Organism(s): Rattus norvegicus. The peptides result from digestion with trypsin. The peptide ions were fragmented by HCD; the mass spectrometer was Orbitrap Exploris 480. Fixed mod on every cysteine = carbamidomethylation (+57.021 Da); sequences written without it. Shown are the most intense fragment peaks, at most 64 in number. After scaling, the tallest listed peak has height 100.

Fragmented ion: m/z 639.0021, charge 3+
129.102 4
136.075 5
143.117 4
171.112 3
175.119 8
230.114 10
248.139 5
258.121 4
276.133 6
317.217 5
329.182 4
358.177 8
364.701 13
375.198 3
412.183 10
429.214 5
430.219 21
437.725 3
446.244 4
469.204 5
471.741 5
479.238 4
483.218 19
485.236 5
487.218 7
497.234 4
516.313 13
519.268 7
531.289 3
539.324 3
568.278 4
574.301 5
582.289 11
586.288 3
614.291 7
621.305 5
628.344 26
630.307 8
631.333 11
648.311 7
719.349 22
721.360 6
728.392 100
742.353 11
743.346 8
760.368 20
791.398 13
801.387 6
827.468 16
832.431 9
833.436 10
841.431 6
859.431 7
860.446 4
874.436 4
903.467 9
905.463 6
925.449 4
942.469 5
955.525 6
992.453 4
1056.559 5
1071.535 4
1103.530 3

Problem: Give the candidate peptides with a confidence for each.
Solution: QFVAQGEVTQVPDAQAVK
Confidence: 99%

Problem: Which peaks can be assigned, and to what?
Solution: y7 = 728.392 | b7 = 760.368 | internal PDAQA = 483.218 | y8 = 827.468 | y7++ = 364.701 | y5 = 516.313 | internal PDAQAV = 582.289 | b7-H2O = 742.353 | y6 = 631.333 | internal TQ = 230.114 | internal PDAQ = 412.183 | b7-NH3 = 743.346 | b3-NH3 = 358.177 | b6-NH3 = 614.291 | b8 = 859.431 | b2 = 276.133 | b8-H2O = 841.431 | y9 = 955.525 | b5 = 574.301 | y3 = 317.217 | y10 = 1056.559 | a2 = 248.139 | b4-NH3 = 429.214 | b9-H2O = 942.469 | internal VTQ = 329.182 | y1-H2O = 129.102 | internal VA-CO = 143.117 | b4 = 446.244 | b2-H2O = 258.121 | b3 = 375.198 | internal VA = 171.112